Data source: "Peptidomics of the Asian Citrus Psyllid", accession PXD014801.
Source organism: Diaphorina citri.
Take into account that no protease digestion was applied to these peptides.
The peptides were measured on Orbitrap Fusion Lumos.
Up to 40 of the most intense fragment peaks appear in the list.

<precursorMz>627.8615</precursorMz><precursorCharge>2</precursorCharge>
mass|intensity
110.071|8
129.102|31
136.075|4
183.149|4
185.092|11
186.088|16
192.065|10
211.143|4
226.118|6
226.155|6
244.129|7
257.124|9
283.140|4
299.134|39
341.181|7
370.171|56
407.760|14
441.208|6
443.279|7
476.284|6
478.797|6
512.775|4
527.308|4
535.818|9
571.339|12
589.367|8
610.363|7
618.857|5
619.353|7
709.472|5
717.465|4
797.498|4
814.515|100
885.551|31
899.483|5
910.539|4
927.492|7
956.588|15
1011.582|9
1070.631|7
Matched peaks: 476.284 (y_4) | 589.367 (y_5) | 717.465 (y_6) | 814.515 (y_7) | 407.760 (y_7^2) | 885.551 (y_8) | 443.279 (y_8^2) | 956.588 (y_9) | 478.797 (y_9^2) | 1070.631 (y_10) | 535.818 (y_10^2) | 571.339 (y_11^2) | 185.092 (b_2) | 299.134 (b_3) | 370.171 (b_4) | 441.208 (b_5) | 527.308 (y_10-NH3^2) | 618.857 (precursor-H2O^2) | 619.353 (precursor-NH3^2) | 186.088 (int AN) | 226.155 (int PK) | 257.124 (int ANA) | 709.472 (int PKLRTL)
Best candidate: (ac)-AANAAPKLRTLS (0.99)
Modified residues: acetylation on the N-terminus | Elemental formula: C54H95N17O17 | Calculated monoisotopic mass: 1253.7092 Da | Mass error: -0.6 ppm | Intensity explained: 75%